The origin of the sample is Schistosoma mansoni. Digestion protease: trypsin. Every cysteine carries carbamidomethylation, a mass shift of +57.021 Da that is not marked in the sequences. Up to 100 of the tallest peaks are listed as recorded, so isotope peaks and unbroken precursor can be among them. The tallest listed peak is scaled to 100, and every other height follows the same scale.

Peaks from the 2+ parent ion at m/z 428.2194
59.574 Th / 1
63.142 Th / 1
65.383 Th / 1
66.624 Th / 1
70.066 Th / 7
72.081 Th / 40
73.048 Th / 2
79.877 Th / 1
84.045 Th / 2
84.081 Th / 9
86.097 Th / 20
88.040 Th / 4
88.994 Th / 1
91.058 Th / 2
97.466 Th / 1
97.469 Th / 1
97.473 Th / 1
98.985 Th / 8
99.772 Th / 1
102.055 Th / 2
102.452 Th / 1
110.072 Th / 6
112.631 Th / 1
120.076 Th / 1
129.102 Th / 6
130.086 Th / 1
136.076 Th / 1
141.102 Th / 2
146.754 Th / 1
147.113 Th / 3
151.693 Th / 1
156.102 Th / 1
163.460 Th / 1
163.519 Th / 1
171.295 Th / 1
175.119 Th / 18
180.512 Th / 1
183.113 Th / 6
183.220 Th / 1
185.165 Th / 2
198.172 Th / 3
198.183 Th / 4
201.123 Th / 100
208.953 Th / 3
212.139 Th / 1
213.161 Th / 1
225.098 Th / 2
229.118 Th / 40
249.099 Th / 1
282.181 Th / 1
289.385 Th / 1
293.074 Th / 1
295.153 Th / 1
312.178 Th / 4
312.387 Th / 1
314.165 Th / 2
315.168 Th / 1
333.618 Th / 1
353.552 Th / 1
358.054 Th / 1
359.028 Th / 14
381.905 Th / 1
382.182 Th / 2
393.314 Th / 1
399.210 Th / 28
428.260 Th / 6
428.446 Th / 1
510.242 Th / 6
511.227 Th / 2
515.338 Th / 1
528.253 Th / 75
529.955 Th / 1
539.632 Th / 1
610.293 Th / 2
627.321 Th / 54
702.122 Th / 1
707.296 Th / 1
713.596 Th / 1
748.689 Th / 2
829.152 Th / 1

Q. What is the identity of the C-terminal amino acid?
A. That is arginine (R).

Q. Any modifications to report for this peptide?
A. No modifications to list.

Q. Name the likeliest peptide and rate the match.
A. DLVESHR
Estimated probability: 0.99

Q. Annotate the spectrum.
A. imm(V) 72.081, imm(E-18) 84.045, imm(L/I) 86.097, a1 88.040, imm(E) 102.055, imm(H) 110.072, y1 175.119, int. LV-28 185.165, a2 201.123, int. LV 213.161, int. SH 225.098, b2 229.118, y2-17 295.153, y2 312.178, y5^2 314.165, y3-17 382.182, y3 399.210, y4-18 510.242, y4-17 511.227, y4 528.253, y5-17 610.293, y5 627.321

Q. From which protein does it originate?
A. non-specific serine/threonine protein kinase (A0A5K4ELN3), residues 5128 to 5134 (other genes whose proteins hold it: 1).

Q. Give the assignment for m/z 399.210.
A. Identity of m/z 399.210: y3 - the last 3 residues (SHR), charge 1+.

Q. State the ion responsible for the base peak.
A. m/z: 201.123 | Ion: a2 | Description: the first 2 residues (DL), charge 1+, minus CO